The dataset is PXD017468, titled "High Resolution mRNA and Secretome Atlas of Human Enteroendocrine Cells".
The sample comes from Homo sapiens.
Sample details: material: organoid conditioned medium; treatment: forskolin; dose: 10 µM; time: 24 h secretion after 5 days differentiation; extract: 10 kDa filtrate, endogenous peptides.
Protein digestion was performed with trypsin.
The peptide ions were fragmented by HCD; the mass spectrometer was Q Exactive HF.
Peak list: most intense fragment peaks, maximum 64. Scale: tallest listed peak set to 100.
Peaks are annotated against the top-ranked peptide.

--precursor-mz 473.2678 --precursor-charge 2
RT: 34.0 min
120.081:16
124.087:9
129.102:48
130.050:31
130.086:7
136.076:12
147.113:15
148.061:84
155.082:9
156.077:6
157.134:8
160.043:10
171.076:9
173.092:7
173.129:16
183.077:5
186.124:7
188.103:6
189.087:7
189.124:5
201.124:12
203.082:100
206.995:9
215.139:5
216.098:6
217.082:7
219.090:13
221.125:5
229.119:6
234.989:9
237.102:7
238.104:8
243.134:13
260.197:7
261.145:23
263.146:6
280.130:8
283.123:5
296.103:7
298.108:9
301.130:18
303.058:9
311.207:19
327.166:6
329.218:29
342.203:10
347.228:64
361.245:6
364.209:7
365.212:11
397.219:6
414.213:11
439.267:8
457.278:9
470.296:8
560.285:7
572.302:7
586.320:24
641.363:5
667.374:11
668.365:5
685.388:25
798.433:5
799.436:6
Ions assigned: 148.061 -> y1 +E; 261.145 -> y2 +L; 216.098 -> b2 +NT; 457.278 -> b4 +KI; 586.320 -> b5 +E; 685.388 -> b6 +V; 130.050 -> y1-H2O; 243.134 -> y2-H2O; 342.203 -> y3-H2O; 327.166 -> b3-NH3; 439.267 -> b4-H2O; 667.374 -> b6-H2O; 668.365 -> b6-NH3; 188.103 -> a2; 470.296 -> int. KIEV
Peptide call: NTKIEVLE 98%
Mods: none
Theoretical neutral mass: 944.5179 Da
Mass error: +3.4 ppm
Matched intensity: 30%
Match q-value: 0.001
Peptide ends: one end was not made by the enzyme